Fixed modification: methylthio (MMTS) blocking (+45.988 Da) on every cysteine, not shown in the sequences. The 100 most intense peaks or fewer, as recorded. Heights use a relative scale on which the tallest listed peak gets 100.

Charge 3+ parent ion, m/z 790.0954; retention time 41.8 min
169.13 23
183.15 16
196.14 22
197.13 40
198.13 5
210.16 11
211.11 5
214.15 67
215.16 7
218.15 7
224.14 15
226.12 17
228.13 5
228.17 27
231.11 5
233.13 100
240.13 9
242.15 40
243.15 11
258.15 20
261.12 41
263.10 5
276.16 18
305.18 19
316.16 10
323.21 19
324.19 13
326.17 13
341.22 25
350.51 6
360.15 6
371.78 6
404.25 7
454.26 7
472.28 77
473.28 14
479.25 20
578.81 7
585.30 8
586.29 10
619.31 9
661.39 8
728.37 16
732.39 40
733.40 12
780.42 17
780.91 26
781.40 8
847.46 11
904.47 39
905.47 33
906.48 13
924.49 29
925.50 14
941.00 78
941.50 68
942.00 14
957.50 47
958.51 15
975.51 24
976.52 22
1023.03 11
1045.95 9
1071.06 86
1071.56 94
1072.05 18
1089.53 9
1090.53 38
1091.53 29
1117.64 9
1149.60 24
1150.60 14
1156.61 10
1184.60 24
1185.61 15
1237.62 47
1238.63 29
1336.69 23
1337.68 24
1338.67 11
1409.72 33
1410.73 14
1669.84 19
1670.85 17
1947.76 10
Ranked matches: {"KVPYPVDRPYPVPQPYPVEK": 0.90}
PTMs: none
Molecular formula: C114H170N26O29
Precursor error: +0.7 ppm
Explained intensity: 35%
Cleavages seen: 6 of 19
Protein match: Zinc finger protein 512B-like (LOC108254399, A0A1S4ERT1)
Organism: Diaphorina citri
Observed mass: 2367.264 Da
Interpreted peaks:
276.16	y2
472.28	y4
732.39	y6
957.50	y8
479.25	y8++
941.00	y16++
1071.06	y18++
228.17	b2
258.15	y2-H2O
454.26	y4-H2O
210.16	b2-H2O
326.17	internal PVE
728.37	internal PYPVDR
473.28	y4 M+1
941.50	y16++ M+1
942.00	y16++ M+2
958.51	y8 M+1
1071.56	y18++ M+1
1072.05	y18++ M+2

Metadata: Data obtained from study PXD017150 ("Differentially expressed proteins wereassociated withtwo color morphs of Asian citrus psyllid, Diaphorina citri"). The specimen is from Diaphorina citri. The digest was prepared with trypsin. The data come from Q Exactive.